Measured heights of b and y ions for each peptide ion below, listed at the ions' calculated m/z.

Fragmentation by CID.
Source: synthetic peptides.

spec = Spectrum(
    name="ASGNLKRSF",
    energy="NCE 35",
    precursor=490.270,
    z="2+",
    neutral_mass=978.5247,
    peaks=[(159.076, 7, "b2"), (166.086, 3, "y1"), (216.098, 1, "b3"), (253.118, 7, "y2"), (269.161, 3, "y4++"), (286.164, 1, "b6++"), (325.703, 6, "y5++"), (330.141, 11, "b4"), (364.214, 17, "b7++"), (382.724, 28, "y6++"), (407.730, 40, "b8++"), (409.219, 53, "y3"), (411.235, 87, "y7++"), (443.225, 19, "b5"), (454.751, 100, "y8++"), (537.314, 71, "y4"), (571.320, 3, "b6"), (650.398, 36, "y5"), (727.421, 7, "b7"), (764.441, 9, "y6"), (821.463, 24, "y7"), (908.495, 2, "y8")]
)

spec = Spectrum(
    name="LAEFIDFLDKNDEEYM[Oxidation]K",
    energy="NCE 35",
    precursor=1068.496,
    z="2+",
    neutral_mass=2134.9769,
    peaks=[(457.212, 29, "y3"), (461.239, 29, "b4"), (574.324, 14, "b5"), (586.254, 29, "y4"), (653.838, 29, "b11++"), (689.350, 29, "b6"), (715.297, 57, "y5"), (724.324, 29, "y11++"), (830.324, 14, "y6"), (836.419, 57, "b7"), (838.380, 29, "y13++"), (911.914, 57, "y14++"), (944.367, 71, "y7"), (949.503, 43, "b8"), (976.435, 29, "y15++"), (1011.954, 29, "y16++"), (1187.489, 71, "y9"), (1300.573, 43, "y10"), (1421.695, 86, "b12"), (1447.641, 100, "y11"), (1550.737, 57, "b13"), (1562.668, 71, "y12"), (1675.752, 14, "y13"), (1679.780, 57, "b14"), (1842.843, 29, "b15")]
)

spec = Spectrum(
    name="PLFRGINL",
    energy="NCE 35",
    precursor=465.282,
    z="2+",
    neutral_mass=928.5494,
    peaks=[(211.144, 17, "b2"), (246.145, 11, "y2"), (342.713, 5, "b6++"), (358.213, 2, "b3"), (399.735, 100, "b7++"), (416.250, 2, "y4"), (514.314, 7, "b4"), (571.335, 3, "b5"), (572.352, 6, "y5"), (684.419, 32, "b6"), (719.420, 67, "y6"), (798.462, 12, "b7"), (832.504, 11, "y7")]
)

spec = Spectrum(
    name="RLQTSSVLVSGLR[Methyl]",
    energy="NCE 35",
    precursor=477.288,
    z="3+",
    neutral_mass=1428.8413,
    peaks=[(189.135, 4, "y1"), (199.629, 2, "b3++"), (270.192, 1, "b2"), (273.174, 7, "y5++"), (293.669, 2, "b5++"), (302.219, 8, "y2"), (329.716, 13, "y6++"), (359.240, 57, "y3"), (379.250, 3, "y7++"), (386.719, 15, "b7++"), (398.251, 3, "b3"), (422.766, 2, "y8++"), (443.261, 74, "b8++"), (446.272, 54, "y4"), (466.282, 8, "y9++"), (492.795, 49, "b9++"), (499.299, 2, "b4"), (516.806, 1, "y10++"), (536.311, 100, "b10++"), (545.341, 41, "y5"), (564.822, 4, "b11++"), (580.835, 1, "y11++"), (586.331, 5, "b5"), (621.364, 5, "b12++"), (658.425, 18, "y6"), (673.363, 2, "b6"), (772.431, 17, "b7"), (885.515, 11, "b8")]
)

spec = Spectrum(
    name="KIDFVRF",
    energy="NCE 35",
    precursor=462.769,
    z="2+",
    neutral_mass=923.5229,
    peaks=[(166.086, 4, "y1"), (242.186, 5, "b2"), (322.187, 4, "y2"), (357.213, 12, "b3"), (380.229, 16, "b6++"), (398.721, 2, "y6++"), (421.256, 7, "y3"), (504.282, 1, "b4"), (568.324, 30, "y4"), (603.350, 2, "b5"), (683.351, 100, "y5"), (759.451, 1, "b6"), (796.435, 76, "y6")]
)

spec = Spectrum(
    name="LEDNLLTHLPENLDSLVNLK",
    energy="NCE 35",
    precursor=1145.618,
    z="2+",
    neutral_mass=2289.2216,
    peaks=[(374.240, 3, "y3"), (473.308, 3, "y4"), (585.288, 2, "b5"), (586.392, 2, "y5"), (673.424, 16, "y6"), (698.372, 2, "b6"), (746.412, 2, "y13++"), (788.451, 5, "y7"), (796.936, 2, "y14++"), (799.420, 1, "b7"), (852.926, 2, "b15++"), (853.478, 2, "y15++"), (901.535, 5, "y8"), (909.468, 4, "b16++"), (936.479, 22, "b8"), (959.002, 4, "b17++"), (967.041, 17, "y17++"), (1015.578, 12, "y9"), (1024.555, 10, "y18++"), (1049.563, 63, "b9"), (1072.565, 10, "b19++"), (1089.076, 2, "y19++"), (1241.674, 100, "y11"), (1275.658, 5, "b11"), (1354.758, 30, "y12"), (1389.701, 4, "b12"), (1491.817, 25, "y13"), (1502.785, 6, "b13"), (1592.864, 23, "y14"), (1617.812, 21, "b14"), (1704.844, 3, "b15"), (1705.948, 6, "y15"), (1817.928, 4, "b16"), (1819.032, 1, "y16"), (1916.996, 11, "b17")]
)

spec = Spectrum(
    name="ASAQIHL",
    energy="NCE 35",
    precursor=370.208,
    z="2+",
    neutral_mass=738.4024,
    peaks=[(132.102, 4, "y1"), (159.076, 33, "b2"), (230.114, 4, "b3"), (269.161, 12, "y2"), (291.174, 17, "y5++"), (304.661, 6, "b6++"), (334.690, 15, "y6++"), (358.172, 13, "b4"), (382.245, 23, "y3"), (471.256, 6, "b5"), (510.303, 27, "y4"), (581.341, 100, "y5"), (608.315, 8, "b6"), (668.373, 12, "y6")]
)